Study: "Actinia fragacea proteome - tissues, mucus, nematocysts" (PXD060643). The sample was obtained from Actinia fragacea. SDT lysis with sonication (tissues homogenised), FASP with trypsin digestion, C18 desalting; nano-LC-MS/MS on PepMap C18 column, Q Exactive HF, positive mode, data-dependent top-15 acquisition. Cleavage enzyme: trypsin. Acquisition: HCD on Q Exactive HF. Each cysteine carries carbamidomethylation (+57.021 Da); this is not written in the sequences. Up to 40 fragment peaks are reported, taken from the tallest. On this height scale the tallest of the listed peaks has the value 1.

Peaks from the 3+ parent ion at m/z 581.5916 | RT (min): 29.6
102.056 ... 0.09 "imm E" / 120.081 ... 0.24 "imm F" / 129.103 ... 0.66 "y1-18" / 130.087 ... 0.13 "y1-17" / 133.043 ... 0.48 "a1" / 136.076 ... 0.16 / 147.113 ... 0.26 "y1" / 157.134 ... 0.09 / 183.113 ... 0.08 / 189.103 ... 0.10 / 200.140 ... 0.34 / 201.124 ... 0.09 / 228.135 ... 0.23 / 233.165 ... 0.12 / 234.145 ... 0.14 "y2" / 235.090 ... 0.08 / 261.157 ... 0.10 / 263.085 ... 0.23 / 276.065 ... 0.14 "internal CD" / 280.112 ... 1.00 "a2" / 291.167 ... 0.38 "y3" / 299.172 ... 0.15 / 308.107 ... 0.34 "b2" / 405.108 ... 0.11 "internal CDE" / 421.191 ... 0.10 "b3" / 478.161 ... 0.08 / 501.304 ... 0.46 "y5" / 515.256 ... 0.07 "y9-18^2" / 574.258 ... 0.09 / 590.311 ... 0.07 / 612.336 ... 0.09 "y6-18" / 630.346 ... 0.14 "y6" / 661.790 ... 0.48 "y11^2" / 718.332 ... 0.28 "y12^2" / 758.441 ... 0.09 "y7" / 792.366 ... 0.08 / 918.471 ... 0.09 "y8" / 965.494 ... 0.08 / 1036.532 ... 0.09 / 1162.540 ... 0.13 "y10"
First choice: CFICDECKEPIGSK, very strong
Modified residues: only the fixed ones
Chemical formula: C72H115N19O25S3
Calculated mass: 1741.7474 Da
Bond coverage: 10 of 13
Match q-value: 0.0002
Source protein: Testin-like (LOC116301241, A0A6P8IHD7)
Position in protein: 404-417
Stretches of unproven order: C1-F2, D5-E6, P10-I11